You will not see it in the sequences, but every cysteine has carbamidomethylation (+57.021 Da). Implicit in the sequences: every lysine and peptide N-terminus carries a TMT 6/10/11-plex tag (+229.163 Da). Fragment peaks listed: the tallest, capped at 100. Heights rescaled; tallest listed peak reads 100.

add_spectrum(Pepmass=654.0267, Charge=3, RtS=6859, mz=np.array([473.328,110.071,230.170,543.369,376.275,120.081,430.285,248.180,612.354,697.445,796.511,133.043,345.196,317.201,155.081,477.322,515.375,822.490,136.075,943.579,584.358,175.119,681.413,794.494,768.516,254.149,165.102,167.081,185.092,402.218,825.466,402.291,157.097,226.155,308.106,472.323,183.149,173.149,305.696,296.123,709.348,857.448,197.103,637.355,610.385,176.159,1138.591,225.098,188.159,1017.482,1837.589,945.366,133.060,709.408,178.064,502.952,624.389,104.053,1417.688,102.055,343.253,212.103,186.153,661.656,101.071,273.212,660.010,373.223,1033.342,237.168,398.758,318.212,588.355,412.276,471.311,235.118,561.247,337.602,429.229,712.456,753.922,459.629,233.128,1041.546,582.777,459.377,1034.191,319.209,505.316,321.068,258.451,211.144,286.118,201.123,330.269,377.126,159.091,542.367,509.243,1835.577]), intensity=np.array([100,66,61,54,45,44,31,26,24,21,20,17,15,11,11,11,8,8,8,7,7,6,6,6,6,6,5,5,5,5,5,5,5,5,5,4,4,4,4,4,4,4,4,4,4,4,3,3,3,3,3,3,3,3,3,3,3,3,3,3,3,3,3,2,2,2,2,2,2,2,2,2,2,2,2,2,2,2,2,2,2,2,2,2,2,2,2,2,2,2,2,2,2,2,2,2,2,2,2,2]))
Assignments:
376.28 y1 +K
473.33 y2 +P
237.17 y2++
610.39 y3 +H
305.70 y3++
857.45 y5 +CS
429.23 y5++
1017.48 y6 +C
509.24 y6++
582.78 y7++ +F
1417.69 y10 +PGV
709.35 y10++
317.20 b1 +S
430.29 b2 +L
543.37 b3 +I
697.45 b5 +PG
796.51 b6 +V
943.58 b7 +F
412.28 b2-H2O
402.29 a2
515.38 a3
768.52 a6
155.08 int. PG
157.10 int. GV
183.15 int. IP-CO
197.10 int. SH-CO
211.14 int. IP
225.10 int. SH
235.12 int. HP
254.15 int. PGV
308.11 int. FC
321.07 int. CC
561.25 int. PGVFC
110.07 Imm-H
120.08 Imm-F
133.04 Imm-C(cam)
230.17 cleaved tag
Shortlist:
* SLIPGVFCCSHPK	0.90
Precursor mass error: +5.4 ppm | Intensity explained: 68% | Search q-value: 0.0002 | Neutral mass: 1959.058 Da | Residues the ladder does not order: P4-G5, C9-S10

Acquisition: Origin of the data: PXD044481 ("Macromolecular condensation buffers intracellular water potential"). The sample was prepared from Mus musculus. Primary mouse lung fibroblasts were adapted for two weeks to different temperatures and medium osmolarities to study proteome and phosphoproteome adaptation to changes in water potential. Ten samples (five conditions in duplicate) were TMT-labelled, pooled and fractionated. Experimental condition: material: primary lung fibroblasts; tmt channels: control, hypoosmotic, hyperosmotic, low temperature, high temperature (duplicates) mixed in one run. Protein cleavage by trypsin. Acquisition: HCD on Q Exactive.